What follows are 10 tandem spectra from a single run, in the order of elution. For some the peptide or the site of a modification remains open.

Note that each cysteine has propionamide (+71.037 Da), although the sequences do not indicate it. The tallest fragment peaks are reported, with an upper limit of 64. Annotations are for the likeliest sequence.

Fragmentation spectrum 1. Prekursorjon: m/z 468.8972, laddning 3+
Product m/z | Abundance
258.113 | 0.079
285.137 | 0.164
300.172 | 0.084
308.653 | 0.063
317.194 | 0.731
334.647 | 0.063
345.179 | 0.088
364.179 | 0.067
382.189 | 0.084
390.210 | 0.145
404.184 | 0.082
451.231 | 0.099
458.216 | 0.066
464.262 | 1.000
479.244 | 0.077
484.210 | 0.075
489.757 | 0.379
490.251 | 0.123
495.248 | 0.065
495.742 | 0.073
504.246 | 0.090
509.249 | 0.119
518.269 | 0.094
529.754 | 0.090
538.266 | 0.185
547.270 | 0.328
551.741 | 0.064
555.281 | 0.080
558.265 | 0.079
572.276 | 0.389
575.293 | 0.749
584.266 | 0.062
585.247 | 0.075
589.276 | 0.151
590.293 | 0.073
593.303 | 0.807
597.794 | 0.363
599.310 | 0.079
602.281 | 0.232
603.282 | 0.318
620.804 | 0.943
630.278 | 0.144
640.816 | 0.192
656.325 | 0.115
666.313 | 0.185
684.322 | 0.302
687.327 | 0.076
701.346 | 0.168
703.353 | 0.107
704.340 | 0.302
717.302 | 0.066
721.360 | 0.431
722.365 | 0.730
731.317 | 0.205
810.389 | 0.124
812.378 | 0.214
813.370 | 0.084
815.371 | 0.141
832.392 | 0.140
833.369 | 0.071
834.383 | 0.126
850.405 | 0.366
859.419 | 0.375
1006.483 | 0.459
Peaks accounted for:
* 317.194 = y3
* 464.262 = y4
* 593.303 = y5
* 721.360 = y6
* 850.405 = y7
* 489.757 = y8²⁺
* 547.270 = y9²⁺
* 597.794 = y10²⁺
* 555.281 = b5
* 684.322 = b6
* 812.378 = b7
* 300.172 = y3-NH3
* 575.293 = y5-H2O
* 703.353 = y6-H2O
* 704.340 = y6-NH3
* 832.392 = y7-H2O
* 833.369 = y7-NH3
* 538.266 = y9-H2O²⁺
* 589.276 = y10-NH3²⁺
* 666.313 = b6-H2O
* 656.325 = a6
* 345.179 = internal-TDK
Best hit: (pyro)-EVTDKEQEFAAR
P(correct): 75%
Observed mass: 1403.670 Da

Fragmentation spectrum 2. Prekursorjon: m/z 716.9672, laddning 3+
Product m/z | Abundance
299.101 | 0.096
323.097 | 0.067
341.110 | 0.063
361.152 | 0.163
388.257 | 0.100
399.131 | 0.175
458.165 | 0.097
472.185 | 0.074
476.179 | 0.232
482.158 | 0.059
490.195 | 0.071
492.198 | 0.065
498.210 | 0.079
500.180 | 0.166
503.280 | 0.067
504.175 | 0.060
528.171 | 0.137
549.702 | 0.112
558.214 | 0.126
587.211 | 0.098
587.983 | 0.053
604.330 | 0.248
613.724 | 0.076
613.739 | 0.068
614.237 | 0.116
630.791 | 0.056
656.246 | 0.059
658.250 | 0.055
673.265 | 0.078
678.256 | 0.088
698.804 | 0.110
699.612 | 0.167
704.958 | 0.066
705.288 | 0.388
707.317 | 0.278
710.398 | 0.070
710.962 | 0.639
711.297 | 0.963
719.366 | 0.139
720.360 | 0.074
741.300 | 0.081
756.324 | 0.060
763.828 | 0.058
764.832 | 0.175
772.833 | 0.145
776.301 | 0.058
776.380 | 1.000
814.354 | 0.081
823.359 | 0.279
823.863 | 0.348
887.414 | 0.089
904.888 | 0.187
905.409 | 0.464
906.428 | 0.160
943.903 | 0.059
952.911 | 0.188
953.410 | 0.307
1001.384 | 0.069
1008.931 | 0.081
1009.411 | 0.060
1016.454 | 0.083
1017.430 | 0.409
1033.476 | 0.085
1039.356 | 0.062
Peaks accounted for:
* 388.257 = y4
* 503.280 = y5
* 604.330 = y6
* 719.366 = y7
* 776.380 = y8
* 905.409 = y9
* 1033.476 = y10
* 707.317 = y13²⁺
* 772.833 = y14²⁺
* 823.359 = y15²⁺
* 904.888 = y16²⁺
* 1017.430 = y19²⁺
* 341.110 = b4
* 504.175 = b5
* 1001.384 = b9
* 887.414 = y9-H2O
* 1016.454 = y10-NH3
* 698.804 = y13-NH3²⁺
* 763.828 = y14-H2O²⁺
* 814.354 = y15-H2O²⁺
* 952.911 = y18-H2O²⁺
* 953.410 = y18-NH3²⁺
* 1008.931 = y19-NH3²⁺
* 323.097 = b4-H2O
* 587.211 = b6-H2O
* 549.702 = b10-H2O²⁺
* 613.724 = b11-H2O²⁺
* 678.256 = b12-H2O²⁺
* 476.179 = a5
* 710.962 = p-H2O³⁺
* 711.297 = p-NH3³⁺
* 498.210 = internal-TMHQ
* 823.863 = y15²⁺ iso1
Best hit: DQ(-nh3)GGYTMHQDQEGDTDAGLK
P(correct): 60%
Observed mass: 2147.880 Da

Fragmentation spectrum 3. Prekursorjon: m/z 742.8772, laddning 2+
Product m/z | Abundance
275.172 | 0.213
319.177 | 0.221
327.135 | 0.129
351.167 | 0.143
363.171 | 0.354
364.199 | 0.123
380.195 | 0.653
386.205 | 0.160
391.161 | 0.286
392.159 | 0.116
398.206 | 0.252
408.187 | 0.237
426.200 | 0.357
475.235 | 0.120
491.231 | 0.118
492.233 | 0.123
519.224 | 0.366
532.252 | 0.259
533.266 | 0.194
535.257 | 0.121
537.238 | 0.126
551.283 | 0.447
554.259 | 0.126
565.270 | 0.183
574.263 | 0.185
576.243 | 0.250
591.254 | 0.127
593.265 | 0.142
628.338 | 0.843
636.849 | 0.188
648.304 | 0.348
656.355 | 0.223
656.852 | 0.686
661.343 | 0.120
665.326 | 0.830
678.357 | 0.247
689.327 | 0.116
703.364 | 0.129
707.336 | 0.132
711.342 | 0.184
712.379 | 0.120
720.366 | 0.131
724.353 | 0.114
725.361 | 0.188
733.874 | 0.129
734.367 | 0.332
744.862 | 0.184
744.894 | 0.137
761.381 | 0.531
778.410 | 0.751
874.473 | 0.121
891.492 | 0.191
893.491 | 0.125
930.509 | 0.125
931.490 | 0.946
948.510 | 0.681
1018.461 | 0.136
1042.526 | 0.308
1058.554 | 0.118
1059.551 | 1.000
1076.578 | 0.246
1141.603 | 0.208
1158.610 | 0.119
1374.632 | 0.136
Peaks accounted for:
* 275.172 = y2
* 551.283 = y4
* 665.326 = y5
* 778.410 = y6
* 891.492 = y7
* 948.510 = y8
* 1059.551 = y9
* 1158.610 = y10
* 628.338 = y11²⁺
* 656.852 = y12²⁺
* 327.135 = b4
* 426.200 = b5
* 537.238 = b6
* 707.336 = b8
* 386.205 = y3-H2O
* 533.266 = y4-H2O
* 648.304 = y5-NH3
* 761.381 = y6-NH3
* 874.473 = y7-NH3
* 930.509 = y8-H2O
* 931.490 = y8-NH3
* 1042.526 = y9-NH3
* 1141.603 = y10-NH3
* 408.187 = b5-H2O
* 519.224 = b6-H2O
* 576.243 = b7-H2O
* 689.327 = b8-H2O
* 398.206 = a5
* 733.874 = p-H2O²⁺
* 734.367 = p-NH3²⁺
* 391.161 = internal-NFE
Best hit: GDGPVQ(-nh3)GIINFEQK
P(correct): 70%
Observed mass: 1483.740 Da

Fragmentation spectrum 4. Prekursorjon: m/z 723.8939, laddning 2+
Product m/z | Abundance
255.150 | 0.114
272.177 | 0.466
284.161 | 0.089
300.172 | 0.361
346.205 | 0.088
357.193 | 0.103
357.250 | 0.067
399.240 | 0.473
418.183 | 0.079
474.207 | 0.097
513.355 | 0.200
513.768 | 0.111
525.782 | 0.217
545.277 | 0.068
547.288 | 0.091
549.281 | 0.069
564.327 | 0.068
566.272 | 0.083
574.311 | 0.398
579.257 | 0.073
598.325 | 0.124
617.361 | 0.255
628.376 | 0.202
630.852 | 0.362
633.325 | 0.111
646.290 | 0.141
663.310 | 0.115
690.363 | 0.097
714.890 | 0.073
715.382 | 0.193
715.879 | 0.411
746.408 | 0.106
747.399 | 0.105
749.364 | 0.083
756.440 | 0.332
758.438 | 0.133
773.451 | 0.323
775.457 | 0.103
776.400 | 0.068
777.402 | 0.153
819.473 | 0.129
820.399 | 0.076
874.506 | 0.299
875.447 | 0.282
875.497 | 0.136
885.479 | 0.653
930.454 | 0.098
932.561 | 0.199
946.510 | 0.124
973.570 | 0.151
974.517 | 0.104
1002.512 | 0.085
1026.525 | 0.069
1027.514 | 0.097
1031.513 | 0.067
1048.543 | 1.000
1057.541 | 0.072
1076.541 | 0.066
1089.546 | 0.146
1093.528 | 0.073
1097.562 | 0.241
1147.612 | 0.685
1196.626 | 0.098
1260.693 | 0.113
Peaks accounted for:
* 357.250 = y3
* 513.355 = y4
* 628.376 = y5
* 756.440 = y6
* 885.479 = y7
* 1048.543 = y8
* 1147.612 = y9
* 574.311 = y9²⁺
* 1260.693 = y10
* 630.852 = y10²⁺
* 300.172 = b2
* 399.240 = b3
* 1031.513 = y8-NH3
* 272.177 = a2
* 714.890 = p-H2O²⁺
* 715.382 = p-NH3²⁺
Best hit: WLVYEQDRPLK
P(correct): 99%
Modifications: none; Formula: C68H103N17O18; Theoretical neutral mass: 1445.7667 Da; Observed mass: 1445.773 Da; Termini: one end was not made by the enzyme; Order not fixed by the main ion series: P9-K11

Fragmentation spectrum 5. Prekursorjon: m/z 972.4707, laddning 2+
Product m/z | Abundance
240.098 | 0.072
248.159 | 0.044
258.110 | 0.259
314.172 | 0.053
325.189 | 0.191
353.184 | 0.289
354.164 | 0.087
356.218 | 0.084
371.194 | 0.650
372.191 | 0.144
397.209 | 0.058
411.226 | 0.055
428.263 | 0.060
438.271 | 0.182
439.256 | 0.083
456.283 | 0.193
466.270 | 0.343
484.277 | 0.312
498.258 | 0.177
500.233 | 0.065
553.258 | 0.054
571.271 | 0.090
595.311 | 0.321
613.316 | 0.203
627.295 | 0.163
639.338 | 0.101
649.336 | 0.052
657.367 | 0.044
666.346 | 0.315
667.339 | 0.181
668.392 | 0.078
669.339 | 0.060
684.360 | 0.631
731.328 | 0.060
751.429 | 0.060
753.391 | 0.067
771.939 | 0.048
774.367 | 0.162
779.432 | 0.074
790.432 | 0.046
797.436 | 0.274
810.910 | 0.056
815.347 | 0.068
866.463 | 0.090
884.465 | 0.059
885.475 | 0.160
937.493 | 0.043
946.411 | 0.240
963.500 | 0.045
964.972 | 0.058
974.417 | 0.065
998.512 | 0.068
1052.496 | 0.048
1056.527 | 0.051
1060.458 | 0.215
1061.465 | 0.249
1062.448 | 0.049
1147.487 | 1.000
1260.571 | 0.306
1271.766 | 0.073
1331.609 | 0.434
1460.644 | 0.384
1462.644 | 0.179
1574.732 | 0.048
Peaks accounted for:
* 248.159 = y2
* 411.226 = y3
* 498.258 = y4
* 627.295 = y5
* 774.367 = y6
* 946.411 = y8
* 1060.458 = y9
* 1147.487 = y10
* 1260.571 = y11
* 1331.609 = y12
* 1460.644 = y13
* 258.110 = b2
* 371.194 = b3
* 484.277 = b4
* 613.316 = b5
* 684.360 = b6
* 797.436 = b7
* 884.465 = b8
* 998.512 = b9
* 240.098 = b2-H2O
* 353.184 = b3-H2O
* 354.164 = b3-NH3
* 466.270 = b4-H2O
* 595.311 = b5-H2O
* 666.346 = b6-H2O
* 667.339 = b6-NH3
* 779.432 = b7-H2O
* 866.463 = b8-H2O
* 456.283 = a4
* 314.172 = internal-IEA
* 356.218 = internal-LIE
* 1061.465 = y9 iso1
Best hit: EQLIEAISNGDFESYTK
P(correct): 99%
Modifications: none; Formula: C85H130N20O32; Theoretical neutral mass: 1942.9160 Da; Observed mass: 1942.927 Da; Termini: one end was not made by the enzyme; Order not fixed by the main ion series: E1-Q2, G10-D11, T16-K17

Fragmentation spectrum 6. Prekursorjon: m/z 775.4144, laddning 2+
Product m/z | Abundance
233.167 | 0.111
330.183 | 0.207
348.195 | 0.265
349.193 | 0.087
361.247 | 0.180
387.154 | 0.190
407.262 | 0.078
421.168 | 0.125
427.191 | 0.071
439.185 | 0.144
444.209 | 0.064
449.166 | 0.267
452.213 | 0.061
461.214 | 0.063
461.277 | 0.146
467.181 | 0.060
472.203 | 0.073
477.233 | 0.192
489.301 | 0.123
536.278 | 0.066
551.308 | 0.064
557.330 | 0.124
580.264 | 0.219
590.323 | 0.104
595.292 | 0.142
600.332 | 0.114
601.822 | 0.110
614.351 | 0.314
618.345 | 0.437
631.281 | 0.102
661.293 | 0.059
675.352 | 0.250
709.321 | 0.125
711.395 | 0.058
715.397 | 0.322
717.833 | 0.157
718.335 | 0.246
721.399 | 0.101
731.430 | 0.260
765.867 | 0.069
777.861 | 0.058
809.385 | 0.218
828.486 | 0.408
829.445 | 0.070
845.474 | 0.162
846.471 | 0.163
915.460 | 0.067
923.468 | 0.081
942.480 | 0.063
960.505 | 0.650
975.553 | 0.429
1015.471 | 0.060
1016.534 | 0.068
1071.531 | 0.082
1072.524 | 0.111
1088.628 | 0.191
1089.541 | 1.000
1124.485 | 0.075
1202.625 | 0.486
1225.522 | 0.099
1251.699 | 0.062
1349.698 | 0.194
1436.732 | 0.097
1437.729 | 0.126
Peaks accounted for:
* 361.247 = y3
* 489.301 = y4
* 618.345 = y5
* 731.430 = y6
* 845.474 = y7
* 960.505 = y8
* 1089.541 = y9
* 1202.625 = y10
* 601.822 = y10²⁺
* 1349.698 = y11
* 675.352 = y11²⁺
* 1436.732 = y12
* 348.195 = b3
* 461.277 = b4
* 590.323 = b5
* 600.332 = y5-H2O
* 942.480 = y8-H2O
* 1071.531 = y9-H2O
* 1072.524 = y9-NH3
* 536.278 = y9-H2O²⁺
* 330.183 = b3-H2O
* 915.460 = b8-NH3
* 472.203 = internal-LEN(deam)N
* 477.233 = internal-SFLE
* 846.471 = y7 iso1
* 1437.729 = y12 iso1
Best hit: ISFLEN(deam)NLEQLTK
P(correct): 80%
Lower-ranked matches: ISFLENN(deam)LEQLTK (prob. 15%)
These differ only in where the modification sits.
Observed mass: 1548.814 Da

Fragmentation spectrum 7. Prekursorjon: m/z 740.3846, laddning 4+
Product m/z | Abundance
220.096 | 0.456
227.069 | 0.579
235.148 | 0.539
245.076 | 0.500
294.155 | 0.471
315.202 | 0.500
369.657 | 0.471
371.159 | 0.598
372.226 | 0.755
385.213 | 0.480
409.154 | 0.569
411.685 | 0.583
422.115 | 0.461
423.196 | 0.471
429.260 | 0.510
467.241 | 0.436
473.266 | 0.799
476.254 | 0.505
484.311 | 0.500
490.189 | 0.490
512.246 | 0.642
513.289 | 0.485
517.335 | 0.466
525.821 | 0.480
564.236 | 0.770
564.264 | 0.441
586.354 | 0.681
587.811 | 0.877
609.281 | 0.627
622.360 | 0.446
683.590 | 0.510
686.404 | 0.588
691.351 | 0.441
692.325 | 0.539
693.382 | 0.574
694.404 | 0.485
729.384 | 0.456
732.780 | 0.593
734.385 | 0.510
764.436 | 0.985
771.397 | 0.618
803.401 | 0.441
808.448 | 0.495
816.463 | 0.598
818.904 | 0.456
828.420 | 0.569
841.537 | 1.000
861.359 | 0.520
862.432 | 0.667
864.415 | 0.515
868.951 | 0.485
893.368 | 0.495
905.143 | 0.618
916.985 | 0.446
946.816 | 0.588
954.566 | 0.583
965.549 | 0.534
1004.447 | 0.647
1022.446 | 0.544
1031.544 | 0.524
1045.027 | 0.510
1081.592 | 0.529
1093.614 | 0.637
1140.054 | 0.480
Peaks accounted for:
* 372.226 = y3
* 473.266 = y4
* 586.354 = y5
* 1081.592 = y10
* 905.143 = y24³⁺
* 409.154 = b3
Best hit: CAYEVTQAN(deam)GKWEVLIGSTHILTPQK
P(correct): 50%
Lower-ranked matches: CAYEVTQANGKWEVLIGSTHILTPQK at M+1 (prob. 10%)
Deamidation and a 13C precursor both add about 1 Da.
Observed mass: 2957.509 Da

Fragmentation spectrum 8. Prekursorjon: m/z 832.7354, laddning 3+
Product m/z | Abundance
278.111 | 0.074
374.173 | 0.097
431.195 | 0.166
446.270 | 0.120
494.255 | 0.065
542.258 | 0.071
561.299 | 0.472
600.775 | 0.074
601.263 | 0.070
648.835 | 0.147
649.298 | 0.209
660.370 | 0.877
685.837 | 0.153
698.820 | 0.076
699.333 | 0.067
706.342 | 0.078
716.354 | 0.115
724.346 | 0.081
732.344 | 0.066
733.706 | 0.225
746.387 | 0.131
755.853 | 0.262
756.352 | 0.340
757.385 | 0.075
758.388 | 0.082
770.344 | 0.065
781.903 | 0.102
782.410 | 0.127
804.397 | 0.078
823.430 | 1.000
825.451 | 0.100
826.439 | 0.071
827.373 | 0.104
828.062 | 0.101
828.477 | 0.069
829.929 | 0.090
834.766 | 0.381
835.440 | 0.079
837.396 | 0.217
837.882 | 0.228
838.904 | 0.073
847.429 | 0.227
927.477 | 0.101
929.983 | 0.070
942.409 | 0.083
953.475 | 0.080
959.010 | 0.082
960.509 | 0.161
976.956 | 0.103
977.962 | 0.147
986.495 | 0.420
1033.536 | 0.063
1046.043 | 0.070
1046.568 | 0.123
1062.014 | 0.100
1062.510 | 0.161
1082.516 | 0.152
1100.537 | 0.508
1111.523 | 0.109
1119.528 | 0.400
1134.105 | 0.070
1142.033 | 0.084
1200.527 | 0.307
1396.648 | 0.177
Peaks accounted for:
* 446.270 = y4
* 561.299 = y5
* 660.370 = y6
* 823.430 = y7
* 986.495 = y8
* 1100.537 = y9
* 648.835 = y11²⁺
* 706.342 = y12²⁺
* 1111.523 = y20²⁺
* 804.397 = b7
* 1200.527 = b11
* 600.775 = b11²⁺
* 649.298 = b12²⁺
* 1396.648 = b13
* 698.820 = b13²⁺
* 755.853 = b14²⁺
* 837.396 = b15²⁺
* 1082.516 = y9-H2O
* 837.882 = y15-H2O²⁺
* 542.258 = b5-H2O
* 278.111 = internal-NY
* 756.352 = b14²⁺ iso1
Best hit: (fo)-FVDGLMIHSGDPVNYYVDTAVR
P(correct): 35%
Lower-ranked matches: FVDGLMIHS(fo)GDPVNYYVDTAVR (prob. 5%)
These differ only in where the modification sits.
Observed mass: 2495.184 Da

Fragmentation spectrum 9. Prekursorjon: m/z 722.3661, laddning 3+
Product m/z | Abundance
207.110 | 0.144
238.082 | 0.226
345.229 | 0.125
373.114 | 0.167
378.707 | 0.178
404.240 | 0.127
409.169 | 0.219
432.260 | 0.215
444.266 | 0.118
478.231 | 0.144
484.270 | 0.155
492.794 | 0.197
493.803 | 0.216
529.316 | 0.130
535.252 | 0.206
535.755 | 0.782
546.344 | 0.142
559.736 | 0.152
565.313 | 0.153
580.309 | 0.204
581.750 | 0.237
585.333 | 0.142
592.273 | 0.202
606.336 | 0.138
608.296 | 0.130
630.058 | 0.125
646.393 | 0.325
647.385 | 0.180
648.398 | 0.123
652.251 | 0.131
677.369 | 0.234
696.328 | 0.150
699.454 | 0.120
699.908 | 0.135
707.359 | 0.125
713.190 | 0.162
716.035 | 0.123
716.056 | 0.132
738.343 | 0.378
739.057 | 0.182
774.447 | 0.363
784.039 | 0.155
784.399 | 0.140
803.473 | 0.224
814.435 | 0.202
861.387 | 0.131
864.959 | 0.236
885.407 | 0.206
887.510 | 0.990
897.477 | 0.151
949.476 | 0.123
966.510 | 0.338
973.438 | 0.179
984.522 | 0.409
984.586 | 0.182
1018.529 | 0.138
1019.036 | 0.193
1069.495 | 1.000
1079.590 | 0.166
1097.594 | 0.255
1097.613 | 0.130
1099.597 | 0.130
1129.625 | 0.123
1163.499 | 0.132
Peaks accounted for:
* 432.260 = y4
* 646.393 = y6
* 774.447 = y7
* 444.266 = y8²⁺
* 984.586 = y9
* 492.794 = y9²⁺
* 864.959 = y15²⁺
* 1018.529 = y18²⁺
* 696.328 = b12²⁺
* 1163.499 = b10-H2O
* 1019.036 = y18²⁺ iso1
Best hit: ESGYN(deam)MIHFTPLQTLGLSR
P(correct): 75%
Observed mass: 2164.076 Da

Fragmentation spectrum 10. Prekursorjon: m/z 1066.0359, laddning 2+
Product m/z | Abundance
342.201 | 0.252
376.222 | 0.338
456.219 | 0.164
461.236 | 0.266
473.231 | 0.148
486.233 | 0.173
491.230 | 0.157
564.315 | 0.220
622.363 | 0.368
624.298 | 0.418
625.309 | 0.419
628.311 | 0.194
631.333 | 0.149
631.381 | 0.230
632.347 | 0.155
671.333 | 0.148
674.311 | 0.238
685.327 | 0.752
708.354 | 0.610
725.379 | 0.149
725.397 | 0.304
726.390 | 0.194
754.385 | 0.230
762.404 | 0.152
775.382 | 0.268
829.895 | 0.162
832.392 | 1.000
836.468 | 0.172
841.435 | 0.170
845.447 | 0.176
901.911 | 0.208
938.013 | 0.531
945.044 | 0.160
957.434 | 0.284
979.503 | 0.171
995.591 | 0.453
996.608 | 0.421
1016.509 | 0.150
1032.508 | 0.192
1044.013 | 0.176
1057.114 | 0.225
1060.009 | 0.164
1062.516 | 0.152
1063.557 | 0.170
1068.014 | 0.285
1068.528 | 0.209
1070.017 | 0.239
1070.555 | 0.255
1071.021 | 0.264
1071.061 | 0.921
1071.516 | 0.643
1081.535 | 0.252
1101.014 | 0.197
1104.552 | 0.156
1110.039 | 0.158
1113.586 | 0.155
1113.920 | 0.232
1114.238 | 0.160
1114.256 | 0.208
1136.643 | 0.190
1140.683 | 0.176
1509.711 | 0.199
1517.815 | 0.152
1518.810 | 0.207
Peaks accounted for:
* 628.311 = y7
* 685.327 = y8
* 832.392 = y9
* 1032.508 = y11
* 1509.711 = y15
* 376.222 = b3
* 622.363 = b5
* 1081.535 = b9-H2O
Best hit: LVYVFSQDFTVFGGSLSGAH
P(correct): 70%
Observed mass: 2130.057 Da

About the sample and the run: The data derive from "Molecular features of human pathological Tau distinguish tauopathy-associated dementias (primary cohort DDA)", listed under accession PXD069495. Biological source: Homo sapiens. Sample conditions: material: cerebral cortex; clinical group: chronic traumatic encephalopathy; extract: sarkosyl-insoluble fraction. The protease used was trypsin. Spectrometer: timsTOF Pro.